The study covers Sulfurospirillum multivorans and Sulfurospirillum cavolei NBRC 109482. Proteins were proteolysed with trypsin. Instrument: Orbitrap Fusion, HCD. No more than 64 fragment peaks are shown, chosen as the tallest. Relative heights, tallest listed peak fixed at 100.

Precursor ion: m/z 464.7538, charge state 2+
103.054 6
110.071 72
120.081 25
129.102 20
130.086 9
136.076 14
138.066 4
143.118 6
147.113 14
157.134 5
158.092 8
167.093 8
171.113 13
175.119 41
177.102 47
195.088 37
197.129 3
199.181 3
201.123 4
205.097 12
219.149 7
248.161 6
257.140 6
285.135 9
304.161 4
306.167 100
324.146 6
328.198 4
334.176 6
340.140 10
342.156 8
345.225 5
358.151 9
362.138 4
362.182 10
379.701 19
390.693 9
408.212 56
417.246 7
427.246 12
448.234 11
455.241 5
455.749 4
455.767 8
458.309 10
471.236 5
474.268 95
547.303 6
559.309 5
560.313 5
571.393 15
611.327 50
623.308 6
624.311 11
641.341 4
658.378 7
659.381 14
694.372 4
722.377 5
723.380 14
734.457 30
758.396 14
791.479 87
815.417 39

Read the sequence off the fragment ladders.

For the precursor at m/z 464.7538 in charge state 2+, the neutral mass is 927.493 Da.

Stepping through the y ions from the C-terminus, beginning from water plus a proton (19.018):
y1 175.119: +156.101 = R
y2 304.161: +129.042 = E
y3 417.246: +113.085 = L/I
y4 474.268: +57.022 = G
y5 611.327: +137.059 = H
y6 758.396: +147.069 = F
y7 815.417: +57.021 = G
How far from the last y ion to MH+? 113.08 = L/I

b ladder from the N-terminus, baseline proton = 1.007:
b2 171.113: +170.106 = possibly A + V, or G + L/I (order not shown)
b4 455.241: +284.128 = possibly F + H (order not shown)

Assigned peptide IGFHGLER, theoretical mass 927.493 Da. Telling L from I takes more than these masses.

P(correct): 0.99
Interpreted peaks: 175.119 = y1; 304.161 = y2; 417.246 = y3; 474.268 = y4; 611.327 = y5; 306.167 = y5^2; 758.396 = y6; 379.701 = y6^2; 815.417 = y7; 408.212 = y7^2; 171.113 = b2; 455.241 = b4; 158.092 = y1-17; 143.118 = a2; 427.246 = a4; 455.749 = prec-18^2; 167.093 = int HG-28; 177.102 = int GF-28; 195.088 = int HG; 205.097 = int GF; 257.140 = int FH-28; 285.135 = int FH; 342.156 = int GFH; 110.071 = imm. H; 120.081 = imm. F